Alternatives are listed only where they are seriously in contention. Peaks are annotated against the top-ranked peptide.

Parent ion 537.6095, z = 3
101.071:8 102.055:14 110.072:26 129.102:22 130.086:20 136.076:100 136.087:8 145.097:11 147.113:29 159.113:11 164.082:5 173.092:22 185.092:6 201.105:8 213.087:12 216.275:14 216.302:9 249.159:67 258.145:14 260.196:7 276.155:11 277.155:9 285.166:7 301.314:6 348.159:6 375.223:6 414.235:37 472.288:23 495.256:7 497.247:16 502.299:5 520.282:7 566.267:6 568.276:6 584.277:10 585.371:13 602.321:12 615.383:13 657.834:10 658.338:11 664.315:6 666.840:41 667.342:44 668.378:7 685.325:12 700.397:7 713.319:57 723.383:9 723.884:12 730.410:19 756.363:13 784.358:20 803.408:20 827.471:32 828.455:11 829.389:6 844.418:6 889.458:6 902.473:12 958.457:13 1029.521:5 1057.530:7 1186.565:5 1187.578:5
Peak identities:
y1 +K 147.11
y2 +L 260.20
y4 +NQ 502.30
y5 +L 615.38
y6 +D 730.41
y7++ +P 414.24
b2 +RQ 285.17
b4 +PD 497.25
b5 +S 584.28
b6 +E 713.32
b7 +A 784.36
y1-H2O 129.10
y1-NH3 130.09
b5-H2O 566.27
b6-H2O++ 348.16
a6 685.33
a7 756.36
int. PDLNQ 568.28
imm. Q 101.07
imm. E 102.06
Candidate sequences: {"RQPDSEAPDLNQLK": "99%"}
Molecular formula: C67H111N21O25
Intensity explained: 32%
Cleavages seen: 10 of 13
Protein: RIKEN cDNA 2900026A02 gene (2900026A02Rik, A0A1D5RLN6)
Species: Mus musculus

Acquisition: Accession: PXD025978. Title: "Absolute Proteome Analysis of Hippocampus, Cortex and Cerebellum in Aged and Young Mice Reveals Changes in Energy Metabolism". Biological source: Mus musculus. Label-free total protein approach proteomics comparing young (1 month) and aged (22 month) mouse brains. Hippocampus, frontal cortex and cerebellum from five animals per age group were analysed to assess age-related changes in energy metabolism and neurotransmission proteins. Sample details: strain: C57BL/10J; extract: SDS lysate, MED FASP LysC and trypsin digest. Proteolysis: trypsin. Acquired on Q Exactive HF with HCD.